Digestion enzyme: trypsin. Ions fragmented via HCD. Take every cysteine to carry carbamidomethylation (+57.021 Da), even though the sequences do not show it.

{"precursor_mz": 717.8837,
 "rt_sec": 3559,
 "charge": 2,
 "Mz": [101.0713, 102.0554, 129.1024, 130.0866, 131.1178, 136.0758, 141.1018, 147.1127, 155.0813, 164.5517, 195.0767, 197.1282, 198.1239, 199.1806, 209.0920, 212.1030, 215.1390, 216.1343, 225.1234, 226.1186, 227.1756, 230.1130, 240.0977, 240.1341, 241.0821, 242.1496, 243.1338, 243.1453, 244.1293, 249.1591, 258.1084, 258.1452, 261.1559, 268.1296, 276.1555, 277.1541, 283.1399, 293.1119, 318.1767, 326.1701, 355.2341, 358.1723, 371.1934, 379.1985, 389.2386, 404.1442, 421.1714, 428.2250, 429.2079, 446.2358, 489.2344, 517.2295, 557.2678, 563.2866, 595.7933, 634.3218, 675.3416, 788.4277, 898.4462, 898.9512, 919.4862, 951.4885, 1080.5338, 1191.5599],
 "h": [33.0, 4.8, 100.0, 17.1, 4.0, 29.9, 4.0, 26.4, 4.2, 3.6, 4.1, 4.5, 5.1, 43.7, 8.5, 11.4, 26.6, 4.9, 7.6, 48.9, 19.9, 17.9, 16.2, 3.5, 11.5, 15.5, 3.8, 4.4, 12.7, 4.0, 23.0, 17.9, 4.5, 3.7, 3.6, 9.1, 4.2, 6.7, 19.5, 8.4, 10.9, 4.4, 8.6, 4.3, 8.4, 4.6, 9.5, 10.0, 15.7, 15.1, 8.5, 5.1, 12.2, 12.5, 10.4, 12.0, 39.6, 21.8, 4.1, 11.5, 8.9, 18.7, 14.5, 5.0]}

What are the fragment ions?
147.1127: y1
261.1559: y2
318.1767: y3
446.2358: y4
675.3416: y6
788.4277: y7
951.4885: y8
1080.5338: y9
227.1756: b2
355.2341: b3
129.1024: y1-H2O
130.0866: y1-NH3
243.1453: y2-H2O
244.1293: y2-NH3
428.2250: y4-H2O
429.2079: y4-NH3
557.2678: y5-NH3
1191.5599: y10-NH3
595.7933: y10-H2O 2+
199.1806: a2
358.1723: int TQQ
371.1934: int LQE
421.1714: int QEY
101.0713: Q immonium
102.0554: E immonium
136.0758: Y immonium

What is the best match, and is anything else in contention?
ILQEYITQQGNK (0.99)

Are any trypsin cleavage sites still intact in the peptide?
It has none.

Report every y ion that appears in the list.
y1, y2, y3, y4, y6, y7, y8 and y9.